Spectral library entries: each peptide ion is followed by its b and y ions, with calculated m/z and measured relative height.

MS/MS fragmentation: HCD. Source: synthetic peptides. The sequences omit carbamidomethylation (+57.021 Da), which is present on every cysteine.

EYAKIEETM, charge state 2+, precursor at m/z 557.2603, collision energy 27
(150.06,100) [y1]
(251.11,61) [y2]
(293.11,8) [b2]
(364.15,3) [b3]
(380.15,5) [y3]
(482.73,2) [b8²⁺]
(492.25,5) [b4]
(492.74,1) [y8²⁺]
(509.19,2) [y4]
(605.33,5) [b5]
(622.28,4) [y5]
(734.37,7) [b6]
(750.37,14) [y6]
(821.41,40) [y7]
(863.41,17) [b7]
(964.46,13) [b8]
(984.47,4) [y8]

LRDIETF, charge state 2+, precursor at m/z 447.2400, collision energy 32
(166.09,100) [y1]
(267.13,27) [y2]
(270.19,4) [b2]
(364.70,4) [b6²⁺]
(385.22,27) [b3]
(498.30,26) [b4]
(627.35,83) [b5]
(728.39,21) [b6]

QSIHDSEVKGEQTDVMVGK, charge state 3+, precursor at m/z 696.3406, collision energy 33
(147.11,32) [y1]
(204.13,100) [y2]
(216.10,16) [b2]
(303.20,36) [y3]
(329.18,3) [b3]
(434.24,19) [y4]
(439.23,3) [y8²⁺]
(532.26,4) [y10²⁺]
(533.31,16) [y5]
(581.27,4) [b5]
(596.31,25) [y11²⁺]
(605.79,5) [b11²⁺]
(645.84,11) [y12²⁺]
(648.34,12) [y6]
(749.39,16) [y7]
(777.86,4) [b14²⁺]
(797.34,12) [b7]
(811.39,30) [y15²⁺]
(827.39,4) [b15²⁺]
(877.44,16) [y8]
(879.92,27) [y16²⁺]
(896.41,19) [b8]
(936.46,11) [y17²⁺]
(1006.49,5) [y9]
(1063.51,40) [y10]
(1191.60,12) [y11]

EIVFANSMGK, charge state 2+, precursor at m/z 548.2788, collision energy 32
(147.11,12) [y1]
(204.13,16) [y2]
(243.13,47) [b2]
(335.17,14) [y3]
(342.20,7) [b3]
(377.68,6) [y7²⁺]
(422.21,18) [y4]
(536.25,34) [y5]
(607.29,70) [y6]
(754.36,100) [y7]
(853.42,62) [y8]

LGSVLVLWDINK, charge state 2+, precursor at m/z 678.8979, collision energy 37
(147.11,16) [y1]
(171.11,61) [b2]
(258.14,71) [b3]
(261.16,100) [y2]
(357.21,58) [b4]
(374.24,59) [y3]
(470.30,14) [b5]
(489.27,70) [y4]
(569.37,6) [b6]
(675.35,69) [y5]
(788.43,62) [y6]
(887.50,41) [y7]
(983.56,2) [b9]
(1000.58,29) [y8]
(1099.65,3) [y9]
(1186.68,2) [y10]
(1243.70,5) [y11]

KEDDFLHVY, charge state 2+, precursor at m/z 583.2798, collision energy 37
(182.08,28) [y1]
(258.14,7) [b2]
(281.15,17) [y2]
(373.17,10) [b3]
(418.21,43) [y3]
(443.21,32) [b7²⁺]
(488.20,16) [b4]
(531.29,4) [y4]
(635.27,18) [b5]
(678.36,4) [y5]
(748.35,100) [b6]
(793.39,3) [y6]
(885.41,32) [b7]
(908.41,8) [y7]
(1037.46,9) [y8]

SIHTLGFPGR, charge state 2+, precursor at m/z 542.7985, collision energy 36
(175.12,15) [y1]
(201.12,3) [b2]
(232.14,2) [y2]
(329.19,21) [y3]
(338.18,37) [b3]
(439.23,13) [b4]
(442.74,34) [y8²⁺]
(476.26,8) [y4]
(533.28,61) [y5]
(609.34,1) [b6]
(646.37,68) [y6]
(747.41,100) [y7]
(884.47,18) [y8]

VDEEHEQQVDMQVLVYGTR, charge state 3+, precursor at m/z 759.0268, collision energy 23
(175.12,3) [y1]
(215.10,3) [b2]
(276.17,4) [y2]
(333.19,25) [y3]
(354.71,3) [y6²⁺]
(404.24,3) [y7²⁺]
(468.27,5) [y8²⁺]
(496.25,52) [y4]
(498.21,18) [b8²⁺]
(533.79,3) [y9²⁺]
(547.74,8) [b9²⁺]
(595.32,53) [y5]
(605.25,47) [b10²⁺]
(670.77,17) [b11²⁺]
(708.40,100) [y6]
(734.80,78) [b12²⁺]
(739.29,1) [b6]
(784.34,70) [b13²⁺]
(807.47,45) [y7]
(840.88,26) [b14²⁺]
(867.35,7) [b7]
(890.41,13) [b15²⁺]
(935.53,20) [y8]
(971.95,4) [b16²⁺]
(995.41,14) [b8]
(1030.99,1) [y17²⁺]
(1066.57,6) [y9]
(1094.47,15) [b9]
(1181.60,14) [y10]
(1209.50,15) [b10]
(1340.54,8) [b11]
(1468.60,3) [b12]

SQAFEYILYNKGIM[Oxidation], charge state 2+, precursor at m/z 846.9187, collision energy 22
(166.05,92) [y1]
(216.10,50) [b2]
(287.14,29) [b3]
(434.20,21) [b4]
(464.25,12) [y4]
(563.25,21) [b5]
(578.30,46) [y5]
(679.34,29) [b11²⁺]
(707.85,21) [b12²⁺]
(726.31,29) [b6]
(741.36,92) [y6]
(764.40,21) [b13²⁺]
(839.39,29) [b7]
(854.44,100) [y7]
(952.48,33) [b8]
(967.53,54) [y8]
(1115.54,12) [b9]
(1130.59,58) [y9]
(1259.63,38) [y10]
(1406.70,25) [y11]
(1477.74,17) [y12]
(1527.78,46) [b13]

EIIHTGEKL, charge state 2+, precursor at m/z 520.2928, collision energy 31
(132.10,21) [y1]
(243.13,59) [b2]
(260.20,34) [y2]
(342.69,42) [y6²⁺]
(356.22,3) [b3]
(389.24,4) [y3]
(399.23,32) [y7²⁺]
(446.26,20) [y4]
(454.75,33) [b8²⁺]
(455.77,7) [y8²⁺]
(493.28,19) [b4]
(547.31,61) [y5]
(594.32,9) [b5]
(651.35,10) [b6]
(684.37,100) [y6]
(780.39,33) [b7]
(797.45,71) [y7]
(908.48,20) [b8]

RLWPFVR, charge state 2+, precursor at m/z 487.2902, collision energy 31
(175.12,100) [y1]
(270.19,8) [b2]
(274.19,4) [y2]
(277.17,14) [b4²⁺]
(350.70,2) [b5²⁺]
(421.26,3) [y3]
(456.27,28) [b3]
(518.31,36) [y4]
(553.32,3) [b4]
(700.39,52) [b5]
(704.39,39) [y5]
(799.46,44) [b6]
(817.47,46) [y6]